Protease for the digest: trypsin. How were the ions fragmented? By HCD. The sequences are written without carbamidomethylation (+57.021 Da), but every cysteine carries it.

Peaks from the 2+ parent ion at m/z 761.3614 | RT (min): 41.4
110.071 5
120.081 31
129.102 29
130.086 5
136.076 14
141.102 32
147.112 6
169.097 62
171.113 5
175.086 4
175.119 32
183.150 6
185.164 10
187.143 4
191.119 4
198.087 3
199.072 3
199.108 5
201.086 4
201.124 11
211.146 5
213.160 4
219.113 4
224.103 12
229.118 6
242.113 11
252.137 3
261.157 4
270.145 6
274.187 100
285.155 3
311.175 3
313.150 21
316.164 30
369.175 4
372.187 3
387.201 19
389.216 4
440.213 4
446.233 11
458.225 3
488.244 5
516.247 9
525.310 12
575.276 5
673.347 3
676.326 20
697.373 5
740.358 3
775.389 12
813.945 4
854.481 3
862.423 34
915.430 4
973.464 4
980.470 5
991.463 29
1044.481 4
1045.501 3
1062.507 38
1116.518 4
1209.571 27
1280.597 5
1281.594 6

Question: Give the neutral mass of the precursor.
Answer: Evaluating 2 × (m/z − 1.00728) gives 1520.708 Da.

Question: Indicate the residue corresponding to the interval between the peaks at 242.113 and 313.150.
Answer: Between the peaks lies a gap of 71.037, matching alanine (A), for which the residue mass is 71.037.

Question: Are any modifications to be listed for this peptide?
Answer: Yes (carbamylation on the N-terminus).

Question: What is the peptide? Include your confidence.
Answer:
- [Carbamyl]-TPAFAESVTEGDVR | 0.99

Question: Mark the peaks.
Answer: 120.081 Imm-F, 141.102 int PA-CO, 169.097 int PA, 175.119 y1, 191.119 int AF-CO, 201.086 int AE, 201.124 int VT, 219.113 int AF, 224.103 b2-H2O, 242.113 b2, 274.187 y2, 285.155 a3, 313.150 b3, 316.164 int PAF, 372.187 y3-NH3, 387.201 int PAFA, 389.216 y3, 446.233 y4, 516.247 int PAFAE, 575.276 y5, 676.326 y6, 775.389 y7, 862.423 y8, 973.464 y9-H2O, 991.463 y9, 1044.481 y10-H2O, 1062.507 y10, 1209.571 y11, 1280.597 y12, 1281.594 y12 isotope

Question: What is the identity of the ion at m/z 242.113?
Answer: What appears at m/z 242.113 is b2, namely the first 2 residues (TP), charge 1+.

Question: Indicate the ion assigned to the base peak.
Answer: m/z 274.187 corresponds to y2, i.e. the last 2 residues (VR), charge 1+.

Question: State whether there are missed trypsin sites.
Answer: Zero.